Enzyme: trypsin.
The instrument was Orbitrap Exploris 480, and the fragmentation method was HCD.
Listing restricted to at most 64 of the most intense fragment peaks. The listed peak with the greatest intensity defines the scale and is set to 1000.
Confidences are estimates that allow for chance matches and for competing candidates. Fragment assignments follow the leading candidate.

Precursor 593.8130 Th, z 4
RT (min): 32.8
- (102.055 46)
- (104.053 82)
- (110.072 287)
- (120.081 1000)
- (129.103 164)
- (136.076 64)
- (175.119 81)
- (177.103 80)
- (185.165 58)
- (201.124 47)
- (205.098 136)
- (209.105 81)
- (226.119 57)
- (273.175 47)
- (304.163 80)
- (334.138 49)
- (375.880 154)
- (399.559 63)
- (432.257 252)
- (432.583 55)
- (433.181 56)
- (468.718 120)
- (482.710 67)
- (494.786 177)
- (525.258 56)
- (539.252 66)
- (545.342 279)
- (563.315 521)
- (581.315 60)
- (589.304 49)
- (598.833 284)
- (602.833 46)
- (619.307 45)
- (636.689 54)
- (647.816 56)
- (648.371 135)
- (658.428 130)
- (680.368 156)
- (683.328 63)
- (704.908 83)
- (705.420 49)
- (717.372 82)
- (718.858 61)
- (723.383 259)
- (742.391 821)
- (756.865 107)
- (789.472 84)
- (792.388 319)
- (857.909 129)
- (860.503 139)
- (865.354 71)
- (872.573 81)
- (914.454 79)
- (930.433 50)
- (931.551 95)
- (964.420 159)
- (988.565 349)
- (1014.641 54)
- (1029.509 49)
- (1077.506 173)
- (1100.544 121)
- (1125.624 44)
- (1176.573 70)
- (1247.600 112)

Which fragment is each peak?
y_1 +R = 175.119, y_2 +E = 304.163, y_3 +K = 432.257, y_4 +L = 545.342, y_4(2+) = 273.175, y_5 +L = 658.428, y_6 +M = 789.472, y_7 +A = 860.503, y_8 +A = 931.551, y_9 +G = 988.565, y_9(2+) = 494.786, y_10 +H = 1125.624, y_10(2+) = 563.315, y_10(3+) = 375.880, y_11(2+) +A = 598.833, y_11(3+) = 399.559, y_12(2+) +V = 648.371, y_12(3+) = 432.583, y_13(2+) +L = 704.908, y_17(3+) = 636.689, y_18(3+) +M = 680.368, y_19(3+) +E = 723.383, y_20(3+) +G = 742.391, b_2 +FG = 205.098, b_3 +E = 334.138, b_7 = 865.354, b_7(2+) = 433.181, b_8 +V = 964.420, b_8(2+) = 482.710, b_9 +L = 1077.506, b_9(2+) = 539.252, b_10 +V = 1176.573, b_11 +A = 1247.600, b_14(2+) +HGA = 756.865, b_15(2+) +A = 792.388, b_16(2+) +M = 857.909, b_17(2+) +L = 914.454, a_2 = 177.103, precursor-H2O(4+) = 589.304, AH internal = 209.105, immonium E = 102.055, immonium M = 104.053, immonium H = 110.072, immonium F = 120.081

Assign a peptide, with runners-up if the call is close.
FGEMERDVLVAHGAAMLLKER 0.99